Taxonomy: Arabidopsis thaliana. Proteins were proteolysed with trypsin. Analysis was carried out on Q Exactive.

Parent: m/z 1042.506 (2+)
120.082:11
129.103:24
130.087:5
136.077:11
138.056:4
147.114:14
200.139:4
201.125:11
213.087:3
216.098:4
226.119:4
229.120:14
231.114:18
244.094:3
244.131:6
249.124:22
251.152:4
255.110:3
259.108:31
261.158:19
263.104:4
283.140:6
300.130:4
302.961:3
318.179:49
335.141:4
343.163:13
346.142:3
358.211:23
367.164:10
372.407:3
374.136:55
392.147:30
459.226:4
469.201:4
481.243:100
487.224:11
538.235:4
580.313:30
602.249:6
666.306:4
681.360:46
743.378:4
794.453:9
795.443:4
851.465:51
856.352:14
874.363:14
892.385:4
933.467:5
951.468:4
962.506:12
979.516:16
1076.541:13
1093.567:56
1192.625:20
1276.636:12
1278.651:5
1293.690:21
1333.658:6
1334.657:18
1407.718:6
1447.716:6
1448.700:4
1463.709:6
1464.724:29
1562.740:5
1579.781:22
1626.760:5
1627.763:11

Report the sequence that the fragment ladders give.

Precursor (2+) at m/z 1042.506: neutral mass 2082.997 Da.

y series read C-terminus first; origin at water plus a proton (19.018):
y1 147.114: +128.096 = K
y2 261.158: +114.044 = N
y3 318.179: +57.021 = G
y4 481.243: +163.064 = Y
y5 580.313: +99.070 = V
y6 681.360: +101.047 = T
y7 794.453: +113.093 = L/I
y8 851.465: +57.012 = G
y9 979.516: +128.051 = Q
y10 1093.567: +114.051 = N
y11 1192.625: +99.058 = V
y12 1293.690: +101.065 = T
y13 1407.718: +114.028 = N
y15 1579.781: +172.063 = a gap that may be D + G (this step gives no order)
Going from the last y ion to the whole peptide (MH+): 504.22 = a gap (residues unknown)

b series, reading in from the N-terminus, initial value a proton (1.007):
b(n) 392.147: +391.140 = a gap (residues unknown)
b(n) 892.385: +500.238 = a gap (residues unknown)

Between the cleavages of b 392.147 and y 1579.781, by the precursor mass: 113.08 = L/I

Reading, N- to C-terminus: [391.140]L[172.063]NTVNQGLTVYGNK (unresolved stretches are given as masses). L stands for leucine or isoleucine, which have the same mass.

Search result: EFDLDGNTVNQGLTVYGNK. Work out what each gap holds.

EFD weighs 391.138, for the gap of 391.140.
DG weighs 172.048, for the gap of 172.063.
Peptide mass: 2082.986 Da (calculated).

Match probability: 0.99
Annotation:
120.082 → immonium F
129.103 → y1-H2O
130.087 → y1-NH3
136.077 → immonium Y
147.114 → y1
201.125 → TV internal
216.098 → NT internal
229.120 → DL internal
244.131 → y2-NH3
249.124 → a2
259.108 → b2-H2O
261.158 → y2
263.104 → FD internal
300.130 → NQG internal
318.179 → y3
374.136 → b3-H2O
392.147 → b3
481.243 → y4
487.224 → b4-H2O
580.313 → y5
602.249 → b5-H2O
681.360 → y6
794.453 → y7
851.465 → y8
874.363 → b8-H2O
892.385 → b8
962.506 → y9-NH3
979.516 → y9
1076.541 → y10-NH3
1093.567 → y10
1192.625 → y11
1293.690 → y12
1407.718 → y13
1447.716 → y14-NH3
1562.740 → y15-NH3
1579.781 → y15